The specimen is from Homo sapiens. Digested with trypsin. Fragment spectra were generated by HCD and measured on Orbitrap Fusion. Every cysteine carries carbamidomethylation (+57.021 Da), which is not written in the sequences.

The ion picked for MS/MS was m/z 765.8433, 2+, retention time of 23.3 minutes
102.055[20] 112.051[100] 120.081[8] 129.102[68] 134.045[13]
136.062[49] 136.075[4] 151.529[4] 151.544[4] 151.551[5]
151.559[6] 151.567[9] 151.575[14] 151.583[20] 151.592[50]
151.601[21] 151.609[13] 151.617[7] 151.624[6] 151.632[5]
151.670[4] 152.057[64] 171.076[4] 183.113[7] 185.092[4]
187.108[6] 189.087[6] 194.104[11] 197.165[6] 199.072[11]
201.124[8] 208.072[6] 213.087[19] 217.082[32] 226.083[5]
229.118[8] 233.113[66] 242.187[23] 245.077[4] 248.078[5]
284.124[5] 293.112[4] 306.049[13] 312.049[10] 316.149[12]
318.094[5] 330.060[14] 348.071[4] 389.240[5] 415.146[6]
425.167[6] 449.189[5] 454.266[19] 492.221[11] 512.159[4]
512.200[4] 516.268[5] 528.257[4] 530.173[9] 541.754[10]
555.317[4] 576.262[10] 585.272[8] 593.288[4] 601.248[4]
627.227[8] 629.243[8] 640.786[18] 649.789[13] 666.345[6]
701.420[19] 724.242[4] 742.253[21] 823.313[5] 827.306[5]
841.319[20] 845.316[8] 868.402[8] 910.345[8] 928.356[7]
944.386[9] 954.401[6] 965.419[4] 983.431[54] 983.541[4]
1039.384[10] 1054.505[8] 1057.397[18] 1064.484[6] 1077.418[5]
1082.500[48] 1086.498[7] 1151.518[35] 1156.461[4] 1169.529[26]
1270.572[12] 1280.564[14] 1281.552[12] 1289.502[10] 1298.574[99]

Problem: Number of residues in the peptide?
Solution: Peptide length = 14 residues.

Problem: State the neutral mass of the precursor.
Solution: By the relation M = (m/z − 1.00728) × 2, M is 1529.672 Da.

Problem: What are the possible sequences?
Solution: KIPDPDSDDVSEVD
ID confidence: confident
Also possible: nothing close

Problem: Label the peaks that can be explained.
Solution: 102.055: Imm-E | 134.045: y1 | 233.113: y2 | 242.187: b2 | 316.149: int VSE | 318.094: int DSD | 415.146: int DPDS | 425.167: int PDPD | 449.189: y4 | 454.266: b4 | 492.221: b9++ | 512.200: int PDPDS | 530.173: int PDSDD | 541.754: b10++ | 576.262: b11-H2O++ | 585.272: b11++ | 627.227: int PDPDSD | 629.243: int PDSDDV | 640.786: b12-H2O++ | 649.789: b12++ | 666.345: b6 | 868.402: b8 | 965.419: b9-H2O | 983.431: b9 | 1054.505: a10 | 1064.484: b10-H2O | 1077.418: y10 | 1082.500: b10 | 1151.518: b11-H2O | 1169.529: b11 | 1270.572: a12 | 1280.564: b12-H2O | 1281.552: b12-NH3 | 1289.502: y12 | 1298.574: b12

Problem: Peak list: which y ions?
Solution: y1, y2, y4, y10 and y12.

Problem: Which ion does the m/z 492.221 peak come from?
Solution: m/z 492.221 represents b9++, namely the first 9 residues (KIPDPDSDD), charge 2+.